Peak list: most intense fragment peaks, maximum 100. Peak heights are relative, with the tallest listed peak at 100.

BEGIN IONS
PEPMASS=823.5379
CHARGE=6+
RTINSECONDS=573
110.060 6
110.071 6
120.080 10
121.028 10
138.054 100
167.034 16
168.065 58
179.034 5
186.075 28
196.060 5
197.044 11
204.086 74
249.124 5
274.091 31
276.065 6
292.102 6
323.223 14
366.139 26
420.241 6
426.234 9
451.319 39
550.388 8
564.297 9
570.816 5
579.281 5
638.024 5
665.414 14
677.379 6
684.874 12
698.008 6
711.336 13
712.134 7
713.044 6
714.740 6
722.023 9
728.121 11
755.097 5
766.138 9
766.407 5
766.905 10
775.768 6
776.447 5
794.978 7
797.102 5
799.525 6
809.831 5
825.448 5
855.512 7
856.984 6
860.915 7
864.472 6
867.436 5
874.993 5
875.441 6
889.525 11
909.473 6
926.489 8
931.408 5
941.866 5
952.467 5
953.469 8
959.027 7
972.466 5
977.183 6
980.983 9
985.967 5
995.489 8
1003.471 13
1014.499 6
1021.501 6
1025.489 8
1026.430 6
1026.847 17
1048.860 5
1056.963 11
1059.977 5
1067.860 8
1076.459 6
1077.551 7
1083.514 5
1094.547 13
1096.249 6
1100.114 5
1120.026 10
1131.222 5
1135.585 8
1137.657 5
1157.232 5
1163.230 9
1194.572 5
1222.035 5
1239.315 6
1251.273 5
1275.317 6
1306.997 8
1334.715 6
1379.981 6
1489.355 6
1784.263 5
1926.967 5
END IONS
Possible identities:
- [TMTpro]-DGSIVIHNLDYSDN[Glycan:HexNAc3Hex5Fuc1NeuAc1]GTFTC[Carbamidomethyl]DVK[TMTpro] as its M+1 isotope, probability 90%
Calculated monoisotopic mass: 4934.1817 Da
Backbone bonds with an ion: 14 of 21
Taxon: Homo sapiens
Observed mass: 4935.184 Da (M+1 peak)
Order not fixed by the main ion series: G2-S3, H7-N8, L9-D10, S12-D13, N14-F17
Assigned peaks: 110.071 -> imm(H) | 120.080 -> imm(F) | 138.054 -> HexNAc fragment | 168.065 -> HexNAc-2H2O | 186.075 -> HexNAc-H2O | 204.086 -> HexNAc | 249.124 -> internal-TF | 274.091 -> NeuAc-H2O | 276.065 -> internal-C[Carbamidomethyl]D | 292.102 -> NeuAc | 366.139 -> HexHexNAc | 420.241 -> b1 | 451.319 -> y1 | 550.388 -> y2 | 564.297 -> b3 | 570.816 -> b8^2 | 665.414 -> y3 | 677.379 -> b4 | 684.874 -> b10^2 | 766.407 -> b11^2 | 766.905 -> b11^2 13C | 776.447 -> b5 | 794.978 -> Y5^5 | 825.448 -> y4 | 867.436 -> b13^2 | 889.525 -> b6 | 909.473 -> y5-NH3 | 926.489 -> y5 | 1026.847 -> Y0^3 | 1094.547 -> Y1^3

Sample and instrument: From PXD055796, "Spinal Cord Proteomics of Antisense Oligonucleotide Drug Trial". Sample: Homo sapiens. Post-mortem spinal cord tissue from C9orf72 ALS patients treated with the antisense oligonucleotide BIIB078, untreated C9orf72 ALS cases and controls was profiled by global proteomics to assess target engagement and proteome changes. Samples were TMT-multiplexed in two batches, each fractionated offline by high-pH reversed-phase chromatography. Sample details: run type: fraction series; material: spinal cord tissue; extract: high-pH reversed-phase peptide fraction; fraction: 60. Proteolysis was carried out with trypsin. Note that the data were acquired on Orbitrap Astral with HCD fragmentation.